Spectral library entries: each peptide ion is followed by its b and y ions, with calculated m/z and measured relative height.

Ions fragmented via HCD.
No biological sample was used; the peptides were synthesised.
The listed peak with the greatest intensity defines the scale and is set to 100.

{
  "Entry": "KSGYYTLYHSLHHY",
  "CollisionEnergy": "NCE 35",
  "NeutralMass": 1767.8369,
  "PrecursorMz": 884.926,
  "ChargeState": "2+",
  "peaks": [[182.081, 3, "y1"], [216.134, 6, "b2"], [319.140, 100, "y2"], [436.219, 7, "b4"], [456.199, 27, "y3"], [557.272, 3, "b9++"], [569.283, 7, "y4"], [585.788, 2, "y9++"], [599.282, 6, "b5"], [600.788, 5, "b10++"], [656.315, 17, "y5"], [657.330, 4, "b11++"], [667.320, 7, "y10++"], [700.330, 4, "b6"], [725.859, 5, "b12++"], [777.362, 3, "y12++"], [793.374, 23, "y6"], [794.389, 10, "b13++"], [813.414, 6, "b7"], [820.878, 4, "y13++"], [956.437, 16, "y7"], [976.477, 8, "b8"], [1069.521, 10, "y8"], [1113.536, 7, "b9"], [1170.569, 15, "y9"], [1200.568, 7, "b10"], [1313.652, 5, "b11"], [1333.632, 7, "y10"], [1450.711, 5, "b12"]]
}

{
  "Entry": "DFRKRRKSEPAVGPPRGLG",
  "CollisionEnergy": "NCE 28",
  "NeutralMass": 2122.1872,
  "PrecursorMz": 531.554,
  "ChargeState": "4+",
  "peaks": [[298.679, 25, "y6++"], [327.190, 26, "y7++"], [376.724, 11, "y8++"], [401.895, 18, "b9+++"], [434.246, 5, "b10+++"], [457.925, 42, "b11+++"], [460.769, 3, "y10++"], [490.948, 100, "b12+++"], [499.299, 30, "y5"], [509.955, 73, "b13+++"], [542.306, 6, "b14+++"], [596.352, 36, "y6"], [602.339, 8, "b9++"], [653.373, 72, "y7"], [683.392, 3, "b18+++"], [686.384, 38, "b11++"], [735.918, 28, "b12++"], [752.441, 12, "y8"], [764.429, 24, "b13++"], [920.531, 5, "y10"]]
}

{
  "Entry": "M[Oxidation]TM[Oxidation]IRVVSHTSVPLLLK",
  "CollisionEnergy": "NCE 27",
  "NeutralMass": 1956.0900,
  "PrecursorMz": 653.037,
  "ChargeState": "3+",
  "peaks": [[147.113, 100, "y1"], [249.090, 10, "b2"], [260.197, 62, "y2"], [373.281, 12, "y3"], [382.693, 10, "b6++"], [432.228, 11, "b7++"], [504.316, 32, "y9++"], [544.273, 42, "b9++"], [547.832, 18, "y10++"], [583.418, 51, "y5"], [594.797, 48, "b10++"], [638.313, 20, "b11++"], [682.486, 10, "y6"], [687.847, 47, "b12++"], [769.518, 74, "y7"], [792.915, 65, "b14++"], [849.458, 80, "b15++"], [863.448, 16, "b7"], [870.566, 77, "y8"], [906.000, 27, "b16++"], [950.480, 40, "b8"], [1007.625, 11, "y9"], [1094.657, 18, "y10"]]
}

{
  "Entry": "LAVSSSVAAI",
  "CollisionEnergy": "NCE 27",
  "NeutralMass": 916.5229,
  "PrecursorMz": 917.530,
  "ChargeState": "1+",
  "peaks": [[185.128, 22, "b2"], [203.139, 8, "y2"], [274.176, 12, "y3"], [284.197, 31, "b3"], [371.229, 44, "b4"], [373.245, 7, "y4"], [458.261, 70, "b5"], [545.293, 93, "b6"], [634.341, 17, "y7"], [644.361, 65, "b7"], [715.398, 100, "b8"], [733.409, 12, "y8"], [786.436, 71, "b9"]]
}

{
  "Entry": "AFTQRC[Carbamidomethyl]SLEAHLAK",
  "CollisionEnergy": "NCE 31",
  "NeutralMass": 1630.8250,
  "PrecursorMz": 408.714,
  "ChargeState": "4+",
  "peaks": [[147.113, 76, "y1"], [218.150, 50, "y2"], [219.113, 44, "b2"], [234.650, 30, "y4++"], [270.169, 36, "y5++"], [331.234, 60, "y3"], [334.690, 6, "y6++"], [391.232, 7, "y7++"], [395.545, 5, "y10+++"], [438.231, 21, "y11+++"], [468.293, 46, "y4"], [471.914, 45, "y12+++"], [520.937, 4, "y13+++"], [539.330, 79, "y5"], [592.814, 37, "y10++"], [656.843, 57, "y11++"], [668.373, 100, "y6"], [707.367, 41, "y12++"], [781.457, 13, "y7"], [868.489, 5, "y8"], [1028.519, 2, "y9"], [1093.510, 5, "b9"]]
}

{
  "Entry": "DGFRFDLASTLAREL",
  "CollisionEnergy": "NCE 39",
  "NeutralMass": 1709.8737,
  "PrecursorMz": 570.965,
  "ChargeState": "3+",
  "peaks": [[132.102, 10, "y1"], [173.056, 3, "b2"], [301.187, 3, "y5++"], [312.150, 3, "b5++"], [369.664, 11, "b6++"], [417.246, 11, "y3"], [476.225, 6, "b4"], [488.283, 76, "y4"], [505.241, 1, "b9++"], [601.367, 53, "y5"], [623.294, 19, "b5"], [702.414, 26, "y6"], [738.321, 100, "b6"], [789.446, 44, "y7"], [851.405, 36, "b7"], [860.484, 9, "y8"], [922.442, 15, "b8"], [1009.474, 3, "b9"], [1110.521, 2, "b10"]]
}

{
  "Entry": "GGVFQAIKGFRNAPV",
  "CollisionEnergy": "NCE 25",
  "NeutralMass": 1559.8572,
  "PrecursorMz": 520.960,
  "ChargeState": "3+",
  "peaks": [[115.050, 2, "b2"], [118.086, 1, "y1"], [214.119, 9, "b3"], [215.139, 9, "y2"], [286.176, 1, "y3"], [352.198, 1, "y6++"], [361.187, 2, "b4"], [380.709, 1, "y7++"], [400.219, 1, "y4"], [401.235, 1, "b8++"], [429.745, 1, "b9++"], [444.756, 5, "y8++"], [489.246, 1, "b5"], [501.298, 3, "y9++"], [536.817, 12, "y10++"], [556.320, 1, "y5"], [560.283, 1, "b6"], [581.330, 1, "b11++"], [600.846, 23, "y11++"], [638.352, 1, "b12++"], [673.367, 1, "b7"], [673.870, 22, "b13++"], [674.380, 100, "y12++"], [703.389, 1, "y6"], [722.396, 1, "b14++"], [723.914, 9, "y13++"], [752.425, 1, "y14++"], [760.410, 5, "y7"], [858.483, 1, "b9"], [888.505, 1, "y8"], [1001.589, 1, "y9"], [1072.626, 1, "y10"]]
}

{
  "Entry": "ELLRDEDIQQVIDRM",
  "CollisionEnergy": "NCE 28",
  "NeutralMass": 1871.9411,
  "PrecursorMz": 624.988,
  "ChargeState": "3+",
  "peaks": [[150.058, 3, "y1"], [243.134, 5, "b2"], [267.639, 3, "y4++"], [306.159, 11, "y2"], [317.173, 4, "y5++"], [381.202, 4, "y6++"], [421.186, 27, "y3"], [445.232, 6, "y7++"], [492.753, 6, "b8++"], [501.774, 3, "y8++"], [512.319, 2, "b4"], [534.270, 100, "y4"], [556.783, 19, "b9++"], [620.812, 24, "b10++"], [627.346, 1, "b5"], [633.339, 69, "y5"], [670.346, 6, "b11++"], [756.389, 3, "b6"], [759.372, 3, "y12++"], [761.397, 68, "y6"], [815.914, 8, "y13++"], [862.452, 4, "b14++"], [871.416, 65, "b7"], [889.456, 15, "y7"], [984.500, 49, "b8"], [1112.558, 23, "b9"], [1240.617, 8, "b10"]]
}

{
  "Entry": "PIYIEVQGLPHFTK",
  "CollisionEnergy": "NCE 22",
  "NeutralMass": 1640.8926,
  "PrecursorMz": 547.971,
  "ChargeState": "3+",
  "peaks": [[147.113, 4, "y1"], [211.144, 48, "b2"], [248.160, 5, "y2"], [315.174, 25, "y5++"], [371.716, 3, "y6++"], [374.207, 13, "b3"], [395.229, 6, "y3"], [400.227, 8, "y7++"], [464.256, 13, "y8++"], [487.292, 7, "b4"], [513.790, 11, "y9++"], [532.288, 3, "y4"], [578.311, 13, "y10++"], [616.334, 29, "b5"], [624.343, 5, "b11++"], [629.341, 83, "y5"], [634.854, 15, "y11++"], [697.877, 3, "b12++"], [715.403, 16, "b6"], [716.385, 100, "y12++"], [742.425, 3, "y6"], [748.401, 3, "b13++"], [772.927, 11, "y13++"], [799.446, 30, "y7"], [843.461, 3, "b7"], [900.483, 26, "b8"], [927.505, 7, "y8"], [1013.567, 3, "b9"], [1026.573, 2, "y9"], [1155.616, 2, "y10"]]
}

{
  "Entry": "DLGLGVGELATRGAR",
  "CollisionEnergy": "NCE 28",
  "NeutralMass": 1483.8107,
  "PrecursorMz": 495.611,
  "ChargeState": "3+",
  "peaks": [[175.119, 1, "y1"], [229.118, 12, "b2"], [286.140, 18, "b3"], [303.178, 1, "y3"], [316.185, 1, "y6++"], [372.727, 2, "y7++"], [399.224, 2, "b4"], [437.249, 1, "y8++"], [456.245, 1, "b5"], [465.759, 18, "y9++"], [515.294, 8, "y10++"], [543.804, 78, "y11++"], [591.828, 1, "b12++"], [600.346, 14, "y12++"], [612.335, 1, "b7"], [620.338, 1, "b13++"], [628.857, 100, "y13++"], [631.363, 1, "y6"], [744.448, 1, "y7"], [930.512, 1, "y9"]]
}